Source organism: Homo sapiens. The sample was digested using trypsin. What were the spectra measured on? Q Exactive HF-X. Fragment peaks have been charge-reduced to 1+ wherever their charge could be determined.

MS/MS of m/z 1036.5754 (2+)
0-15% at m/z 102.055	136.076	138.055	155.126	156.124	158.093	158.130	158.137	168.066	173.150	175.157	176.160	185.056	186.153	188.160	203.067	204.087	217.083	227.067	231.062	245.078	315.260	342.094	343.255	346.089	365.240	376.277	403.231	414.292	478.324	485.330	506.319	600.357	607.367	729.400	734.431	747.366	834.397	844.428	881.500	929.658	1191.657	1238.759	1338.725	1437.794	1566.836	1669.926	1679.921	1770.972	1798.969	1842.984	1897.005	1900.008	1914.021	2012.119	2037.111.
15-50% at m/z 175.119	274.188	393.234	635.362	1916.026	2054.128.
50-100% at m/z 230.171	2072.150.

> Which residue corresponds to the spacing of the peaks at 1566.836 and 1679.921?
They sit 113.085 apart, and that matches leucine or isoleucine (L/I) (residue mass 113.084).

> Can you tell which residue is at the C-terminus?
Arginine (R)

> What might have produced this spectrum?
[+229.1629]-YIEVFK[+229.1629]SSQEEVR
Match probability: 99%
Next best: none

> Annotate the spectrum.
175.119: y1, 274.188: y2, 403.231: y3, 747.366: y6, 834.397: y7, 1191.657: y8, 1338.725: y9, 1437.794: y10, 1566.836: y11, 1679.921: y12, 393.234: b1, 506.319: b2, 635.362: b3, 734.431: b4, 881.500: b5, 1238.759: b6, 1669.926: b10, 1798.969: b11, 158.093: y1-NH3, 365.240: a1, 478.324: a2, 607.367: a3, 1770.972: a11, 2072.150: parent, 102.055: Imm-E, 136.076: Imm-Y, 230.171: cleaved tag

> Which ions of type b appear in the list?
b1, b2, b3, b4, b5, b6, b10 and b11.

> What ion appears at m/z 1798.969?
Assignment for m/z 1798.969: b11, i.e. the first 11 residues (YIEVFKSSQEE), charge 1+.

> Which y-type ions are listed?
y1, y2, y3, y6, y7, y8, y9, y10, y11 and y12.

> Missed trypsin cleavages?
The sequence shows 1: after K6.